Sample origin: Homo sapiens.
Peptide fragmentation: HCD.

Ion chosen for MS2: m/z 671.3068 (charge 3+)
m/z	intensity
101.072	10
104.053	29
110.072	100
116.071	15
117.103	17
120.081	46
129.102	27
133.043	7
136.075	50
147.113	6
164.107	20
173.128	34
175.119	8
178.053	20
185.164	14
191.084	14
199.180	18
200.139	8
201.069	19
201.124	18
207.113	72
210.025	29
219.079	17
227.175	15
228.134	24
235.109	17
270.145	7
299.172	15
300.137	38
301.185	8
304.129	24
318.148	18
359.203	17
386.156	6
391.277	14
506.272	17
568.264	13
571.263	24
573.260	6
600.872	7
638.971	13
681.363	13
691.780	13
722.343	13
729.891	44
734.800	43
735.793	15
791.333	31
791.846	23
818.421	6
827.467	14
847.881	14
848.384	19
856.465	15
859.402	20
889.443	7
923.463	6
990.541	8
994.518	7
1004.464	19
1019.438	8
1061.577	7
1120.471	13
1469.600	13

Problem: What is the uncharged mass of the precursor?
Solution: 2010.899 Da. Working: subtract the proton mass 1.00728 from the m/z, then multiply by 3.

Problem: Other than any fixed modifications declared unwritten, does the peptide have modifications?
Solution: Yes. Mods: carbamidomethylation on C7 and carbamidomethylation on C10.

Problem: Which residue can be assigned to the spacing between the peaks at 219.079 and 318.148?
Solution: The two peaks differ by 99.069; this matches valine (V), residue mass 99.068.

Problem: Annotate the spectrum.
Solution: 175.119 y1; 359.203 y3; 506.272 y4; 722.343 y6; 859.402 y7; 1019.438 y8; 1120.471 y9; 734.800 y12++; 791.333 y13++; 847.881 y14++; 219.079 b2; 318.148 b3; 201.069 b2-H2O; 300.137 b3-H2O; 191.084 a2; 104.053 imm(M); 110.072 imm(H); 120.081 imm(F); 133.043 imm(C(cam)); 848.384 y14++ iso1

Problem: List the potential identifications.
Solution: MSVLISC[+57.0215]TTC[+57.0215]HSEFPSR (confidence 99%)

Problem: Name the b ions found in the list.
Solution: b2 and b3.

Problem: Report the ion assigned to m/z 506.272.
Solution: m/z: 506.272 | Ion: y4 | Description: the last 4 residues (FPSR), charge 1+

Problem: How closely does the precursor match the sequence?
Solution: The error is +1.2 ppm relative to the theoretical m/z of 671.3060.